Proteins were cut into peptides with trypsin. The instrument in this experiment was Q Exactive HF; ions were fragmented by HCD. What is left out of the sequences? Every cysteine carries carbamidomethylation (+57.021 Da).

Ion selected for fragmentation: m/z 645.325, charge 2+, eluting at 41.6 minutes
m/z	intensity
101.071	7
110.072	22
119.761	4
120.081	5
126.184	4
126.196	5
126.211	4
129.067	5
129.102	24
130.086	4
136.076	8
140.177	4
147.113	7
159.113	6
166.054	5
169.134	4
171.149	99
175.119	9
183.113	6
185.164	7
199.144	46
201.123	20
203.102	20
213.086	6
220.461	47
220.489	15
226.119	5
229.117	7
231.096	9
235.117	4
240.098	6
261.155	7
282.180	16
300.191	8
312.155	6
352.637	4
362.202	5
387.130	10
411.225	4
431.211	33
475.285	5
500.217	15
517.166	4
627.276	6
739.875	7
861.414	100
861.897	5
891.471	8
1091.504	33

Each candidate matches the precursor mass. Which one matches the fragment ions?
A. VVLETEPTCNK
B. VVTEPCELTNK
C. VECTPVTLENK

Candidate B, VVTEPCELTNK. b and y ions matched in the spectrum: 4 for A, 9 for B and 3 for C.

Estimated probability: 0.99
Identified fragments: y7 861.41; a2 171.15; b2 199.14; y9 1091.50; y7^2 431.21; y1-H2O 129.10; int VT 201.12; int TE-CO 203.10; b3-H2O 282.18; int PCEL 500.22; int EPC 387.13; int TE 231.10; b3 300.19; y2 261.16; y1 147.11; int TE-H2O 213.09; int VT-H2O 183.11; y3 362.20; y4 475.29; y1-NH3 130.09; b4-H2O 411.23